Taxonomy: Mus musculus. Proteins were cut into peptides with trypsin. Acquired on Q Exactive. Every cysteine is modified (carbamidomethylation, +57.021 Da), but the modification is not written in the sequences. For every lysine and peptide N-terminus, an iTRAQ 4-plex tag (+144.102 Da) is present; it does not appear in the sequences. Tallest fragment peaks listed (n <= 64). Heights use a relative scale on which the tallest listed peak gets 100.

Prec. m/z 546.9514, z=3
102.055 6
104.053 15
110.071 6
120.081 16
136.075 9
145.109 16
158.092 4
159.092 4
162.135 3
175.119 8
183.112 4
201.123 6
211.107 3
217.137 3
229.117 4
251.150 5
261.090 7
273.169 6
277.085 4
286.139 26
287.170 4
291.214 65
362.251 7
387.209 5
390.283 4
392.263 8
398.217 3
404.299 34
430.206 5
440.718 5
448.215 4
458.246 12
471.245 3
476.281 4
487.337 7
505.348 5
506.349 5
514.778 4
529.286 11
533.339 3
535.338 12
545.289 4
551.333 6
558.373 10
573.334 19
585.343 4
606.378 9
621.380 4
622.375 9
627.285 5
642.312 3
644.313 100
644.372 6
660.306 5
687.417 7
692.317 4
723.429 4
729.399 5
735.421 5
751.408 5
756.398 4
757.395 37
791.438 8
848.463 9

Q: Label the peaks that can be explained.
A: 291.214 is y1; 404.299 is y2; 535.338 is y3; 606.378 is y4; 735.421 is y5; 273.169 is b1; 387.209 is b2; 458.246 is b3; 529.286 is b4; 644.313 is b5; 757.395 is b6; 627.285 is b5-NH3; 729.399 is a6; 201.123 is internal DI-CO; 229.117 is internal DI; 277.085 is internal M(+15.99)E; 102.055 is imm. E; 104.053 is imm. M; 145.109 is tag ion

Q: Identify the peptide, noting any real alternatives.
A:
1. QNAADIM(+15.99)EAMLK (fairly high, 85%)
2. QNAADIMEAM(+15.99)LK (very low, 15%)
Same sequence; the site is what is uncertain.

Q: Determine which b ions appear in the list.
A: b1, b2, b3, b4, b5 and b6.